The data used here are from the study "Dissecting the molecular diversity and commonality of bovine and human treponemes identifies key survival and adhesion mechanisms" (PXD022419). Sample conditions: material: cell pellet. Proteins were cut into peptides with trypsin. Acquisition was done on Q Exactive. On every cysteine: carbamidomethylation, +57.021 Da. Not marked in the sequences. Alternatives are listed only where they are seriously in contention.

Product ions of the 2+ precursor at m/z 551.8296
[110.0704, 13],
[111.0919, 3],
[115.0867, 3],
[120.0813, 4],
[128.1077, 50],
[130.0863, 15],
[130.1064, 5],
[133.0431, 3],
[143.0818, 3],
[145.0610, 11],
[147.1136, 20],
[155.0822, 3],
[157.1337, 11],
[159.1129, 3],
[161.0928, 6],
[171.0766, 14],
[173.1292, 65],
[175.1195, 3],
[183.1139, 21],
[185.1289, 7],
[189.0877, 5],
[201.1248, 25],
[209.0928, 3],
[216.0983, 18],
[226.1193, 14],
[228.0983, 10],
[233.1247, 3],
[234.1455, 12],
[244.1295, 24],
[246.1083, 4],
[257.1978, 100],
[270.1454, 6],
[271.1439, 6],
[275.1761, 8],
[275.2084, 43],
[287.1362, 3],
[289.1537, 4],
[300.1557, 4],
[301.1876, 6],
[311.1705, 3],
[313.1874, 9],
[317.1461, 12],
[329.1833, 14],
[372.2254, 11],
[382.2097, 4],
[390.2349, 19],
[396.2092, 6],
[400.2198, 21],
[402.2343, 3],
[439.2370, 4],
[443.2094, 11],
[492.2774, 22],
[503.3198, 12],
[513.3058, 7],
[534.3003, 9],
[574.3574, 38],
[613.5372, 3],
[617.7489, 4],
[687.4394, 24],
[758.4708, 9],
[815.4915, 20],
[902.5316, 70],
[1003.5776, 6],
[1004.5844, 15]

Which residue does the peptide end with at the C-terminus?
It is lysine (K).

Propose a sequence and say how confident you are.
VTSGAIAIDKK [high]

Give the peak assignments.
y(1)-NH3 = 130.09 | SG internal = 145.06 | y(1) = 147.11 | AI-CO internal = 157.13 | TS-CO internal = 161.09 | TS-H2O internal = 171.08 | a(2) = 173.13 | b(2)-H2O = 183.11 | AI internal = 185.13 | TS internal = 189.09 | b(2) = 201.12 | SGA internal = 216.10 | TSG-H2O internal = 228.10 | DK internal = 244.13 | TSG internal = 246.11 | y(2)-H2O = 257.20 | b(3)-H2O = 270.15 | y(2) = 275.21 | AID internal = 300.16 | GAIA internal = 313.19 | TSGA internal = 317.15 | SGAI internal = 329.18 | y(3)-H2O = 372.23 | y(3) = 390.23 | y(4) = 503.32 | y(5) = 574.36 | y(6) = 687.44 | y(7) = 758.47 | y(8) = 815.49 | y(9) = 902.53 | y(10) = 1003.58

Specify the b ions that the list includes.
b2.